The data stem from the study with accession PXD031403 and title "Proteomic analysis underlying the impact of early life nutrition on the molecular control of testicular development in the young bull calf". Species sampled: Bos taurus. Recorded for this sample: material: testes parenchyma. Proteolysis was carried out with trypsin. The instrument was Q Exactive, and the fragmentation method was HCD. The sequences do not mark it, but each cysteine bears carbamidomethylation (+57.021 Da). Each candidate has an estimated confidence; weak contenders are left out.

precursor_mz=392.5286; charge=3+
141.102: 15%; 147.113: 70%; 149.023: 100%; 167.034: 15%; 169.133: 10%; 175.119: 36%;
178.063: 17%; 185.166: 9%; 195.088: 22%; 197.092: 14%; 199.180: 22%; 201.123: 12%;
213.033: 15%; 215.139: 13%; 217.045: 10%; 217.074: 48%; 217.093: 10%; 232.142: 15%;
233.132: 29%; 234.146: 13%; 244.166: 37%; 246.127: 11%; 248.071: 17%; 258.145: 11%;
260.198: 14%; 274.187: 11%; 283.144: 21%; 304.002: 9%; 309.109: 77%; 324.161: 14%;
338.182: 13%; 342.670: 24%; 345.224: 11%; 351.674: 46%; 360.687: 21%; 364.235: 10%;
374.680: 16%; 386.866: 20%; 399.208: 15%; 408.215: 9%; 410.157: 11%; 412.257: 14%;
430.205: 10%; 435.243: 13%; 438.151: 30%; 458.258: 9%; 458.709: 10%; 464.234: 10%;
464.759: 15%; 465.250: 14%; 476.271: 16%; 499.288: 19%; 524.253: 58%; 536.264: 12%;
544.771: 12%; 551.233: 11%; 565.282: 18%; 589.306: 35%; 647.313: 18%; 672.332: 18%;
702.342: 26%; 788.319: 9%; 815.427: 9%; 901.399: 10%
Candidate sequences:
1. SCLIHTTSEK (confidence 0.99)
Precursor mass error: -1.1 ppm
Bond coverage: 7 of 9
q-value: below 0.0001
Protein: Zinc transporter ZIP6 (SLC39A6, A0AAA9TNK4)
Protein positions: 293-302
Neutral mass: 1174.564 Da
Marked peaks: y1 = 147.113, b2 = 248.071, y2-H2O = 258.145, y5++ = 283.144, y6-H2O++ = 342.670, y6++ = 351.674, internal LIH = 364.235, y7-H2O++ = 399.208, y7++ = 408.215, y4 = 464.234, y8++ = 464.759, y9-NH3++ = 536.264, y9++ = 544.771, y5 = 565.282, y6 = 702.342, y7 = 815.427